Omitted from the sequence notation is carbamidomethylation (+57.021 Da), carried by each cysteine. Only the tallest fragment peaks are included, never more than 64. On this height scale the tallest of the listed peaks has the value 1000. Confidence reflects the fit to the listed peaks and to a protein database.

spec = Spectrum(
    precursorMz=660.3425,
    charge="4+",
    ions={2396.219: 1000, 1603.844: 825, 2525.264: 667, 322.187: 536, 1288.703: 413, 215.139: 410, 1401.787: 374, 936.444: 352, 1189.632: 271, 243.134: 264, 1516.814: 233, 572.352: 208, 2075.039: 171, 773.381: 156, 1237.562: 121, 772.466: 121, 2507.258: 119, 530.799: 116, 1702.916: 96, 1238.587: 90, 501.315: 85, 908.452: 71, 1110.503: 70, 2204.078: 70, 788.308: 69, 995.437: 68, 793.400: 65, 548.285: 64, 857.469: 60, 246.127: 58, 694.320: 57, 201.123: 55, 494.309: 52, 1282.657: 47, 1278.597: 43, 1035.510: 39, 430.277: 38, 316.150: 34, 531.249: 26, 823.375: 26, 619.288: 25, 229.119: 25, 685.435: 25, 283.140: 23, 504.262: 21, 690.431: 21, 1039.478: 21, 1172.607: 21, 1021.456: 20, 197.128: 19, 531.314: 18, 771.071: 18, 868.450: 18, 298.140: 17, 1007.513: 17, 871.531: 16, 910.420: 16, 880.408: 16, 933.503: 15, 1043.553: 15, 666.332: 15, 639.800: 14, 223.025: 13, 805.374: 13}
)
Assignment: IESGRTEYVSDIVESVGRIPEFR (very strong)
Formula: C115H184N32O39; Calculated monoisotopic mass: 2637.3398 Da; Precursor mass error: +0.4 ppm; Explained intensity: 79%; Bonds covered: 12 of 22; Protein match: NIF superfamily domain-containing protein (NVIE_013550, A0A060HJ93); Position in protein: 147-169; Organism: Nitrososphaera viennensis; Neutral mass: 2637.341 Da
Annotated peaks: 201.123: internal-DI-CO | 215.139: a(2) | 229.119: internal-DI | 243.134: b(2) | 298.140: internal-SDI-H2O | 316.150: internal-SDI | 322.187: y(2) | 530.799: y(9)²⁺ | 548.285: y(4) | 619.288: b(11)²⁺ | 773.381: b(7) | 857.469: y(7)-NH3 | 908.452: a(8) | 936.444: b(8) | 1007.513: a(9) | 1035.510: b(9) | 1172.607: y(10)-NH3 | 1189.632: y(10) | 1237.562: b(11) | 1288.703: y(11) | 1401.787: y(12) | 1516.814: y(13) | 1603.844: y(14) | 1702.916: y(15) | 2396.219: y(21) | 2507.258: y(22)-H2O | 2525.264: y(22)

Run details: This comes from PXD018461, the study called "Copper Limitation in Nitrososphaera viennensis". Taxon: Nitrososphaera viennensis EN76. Sample details: strain: EN76; material: cells; treatment: copper limitation (TETA chelator); time: 13 days; extract: TRIzol protein extract. Peptides were generated by digestion with trypsin. Spectra from Q Exactive Plus. Where isotope peaks gave a fragment's charge, it was converted to its singly charged m/z.